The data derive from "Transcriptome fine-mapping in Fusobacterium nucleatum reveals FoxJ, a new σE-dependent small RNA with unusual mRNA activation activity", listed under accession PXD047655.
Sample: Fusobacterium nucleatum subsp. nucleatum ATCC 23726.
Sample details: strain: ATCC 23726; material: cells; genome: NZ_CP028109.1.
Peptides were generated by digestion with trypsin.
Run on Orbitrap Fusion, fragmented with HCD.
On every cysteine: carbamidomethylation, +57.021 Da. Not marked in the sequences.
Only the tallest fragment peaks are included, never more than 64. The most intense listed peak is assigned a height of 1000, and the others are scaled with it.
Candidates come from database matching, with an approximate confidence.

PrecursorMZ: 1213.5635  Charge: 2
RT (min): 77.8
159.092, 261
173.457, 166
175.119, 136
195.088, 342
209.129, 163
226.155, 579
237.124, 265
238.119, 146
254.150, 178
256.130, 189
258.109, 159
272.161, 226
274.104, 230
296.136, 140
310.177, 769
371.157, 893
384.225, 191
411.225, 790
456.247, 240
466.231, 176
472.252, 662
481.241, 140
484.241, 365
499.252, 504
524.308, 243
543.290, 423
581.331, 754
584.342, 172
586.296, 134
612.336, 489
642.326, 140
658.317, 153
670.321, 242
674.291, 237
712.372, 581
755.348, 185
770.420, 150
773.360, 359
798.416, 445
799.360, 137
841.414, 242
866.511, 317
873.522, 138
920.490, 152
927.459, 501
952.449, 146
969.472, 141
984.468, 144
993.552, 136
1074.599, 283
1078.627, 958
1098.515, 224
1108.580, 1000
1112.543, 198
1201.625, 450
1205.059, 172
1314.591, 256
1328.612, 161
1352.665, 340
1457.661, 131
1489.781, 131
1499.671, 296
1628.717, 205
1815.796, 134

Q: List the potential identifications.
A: KPSADLWEGQTDEQEMGLTYK
Est. probability: 0.99
Other possibilities: none

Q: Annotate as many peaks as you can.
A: 159.09 -> imm(W), 209.13 -> b2-17, 226.16 -> b2, 238.12 -> int. PSA-18, 254.15 -> int. GLT-18, 256.13 -> int. PSA, 258.11 -> int. EQ, 272.16 -> int. GLT, 274.10 -> int. SAD, 310.18 -> y2, 371.16 -> int. PSAD, 384.23 -> b4, 411.23 -> y3, 481.24 -> b5-18, 484.24 -> int. PSADL, 499.25 -> b5, 524.31 -> y4, 581.33 -> y5, 584.34 -> a6, 612.34 -> b6, 670.32 -> int. PSADLW, 712.37 -> y6, 770.42 -> a7, 798.42 -> b7, 841.41 -> y7, 927.46 -> b8, 952.45 -> y8-17, 969.47 -> y8, 1098.52 -> y9, 1112.54 -> b10, 1205.06 -> p-17(2+), 1314.59 -> y11, 1328.61 -> b12, 1457.66 -> b13, 1499.67 -> y13, 1628.72 -> y14

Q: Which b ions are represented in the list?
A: b2, b4, b5, b6, b7, b8, b10, b12 and b13.